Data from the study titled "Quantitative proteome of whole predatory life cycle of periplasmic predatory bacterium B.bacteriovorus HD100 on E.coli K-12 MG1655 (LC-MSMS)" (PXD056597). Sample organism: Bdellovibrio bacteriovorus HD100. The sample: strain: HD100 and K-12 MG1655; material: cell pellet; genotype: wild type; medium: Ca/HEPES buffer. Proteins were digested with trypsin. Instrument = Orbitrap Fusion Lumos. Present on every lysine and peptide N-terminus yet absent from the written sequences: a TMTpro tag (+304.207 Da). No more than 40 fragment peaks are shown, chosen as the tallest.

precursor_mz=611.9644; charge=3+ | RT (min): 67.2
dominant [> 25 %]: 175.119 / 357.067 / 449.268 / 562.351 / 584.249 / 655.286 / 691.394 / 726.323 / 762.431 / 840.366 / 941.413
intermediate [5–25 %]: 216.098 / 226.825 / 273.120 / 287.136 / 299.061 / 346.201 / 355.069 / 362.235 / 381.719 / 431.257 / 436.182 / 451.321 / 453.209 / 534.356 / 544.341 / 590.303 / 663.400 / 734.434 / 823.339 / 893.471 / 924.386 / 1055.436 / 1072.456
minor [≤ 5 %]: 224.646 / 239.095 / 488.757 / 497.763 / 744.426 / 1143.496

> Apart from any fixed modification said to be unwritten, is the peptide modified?
No.

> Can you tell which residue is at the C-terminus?
Residue: arginine (R).

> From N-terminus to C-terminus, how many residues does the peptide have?
Length: 14 residues.

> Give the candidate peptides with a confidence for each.
* GSIEAMTNAAMYDR, probability 0.99

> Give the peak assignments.
y1 (175.119), TN internal (216.098), y2-NH3 (273.120), TNA internal (287.136), b1 (362.235), b2-H2O (431.257), y3-NH3 (436.182), b2 (449.268), y3 (453.209), a3 (534.356), b3-H2O (544.341), b3 (562.351), y4 (584.249), y5 (655.286), a4 (663.400), b4 (691.394), y6 (726.323), a5 (734.434), b5-H2O (744.426), b5 (762.431), y7-NH3 (823.339), y7 (840.366), b6 (893.471), y8-NH3 (924.386), y8 (941.413), y9-NH3 (1055.436), y9 (1072.456), y10 (1143.496)

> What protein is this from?
diguanylate cyclase (Bd0742, Q6MPU8), residues 143 to 156.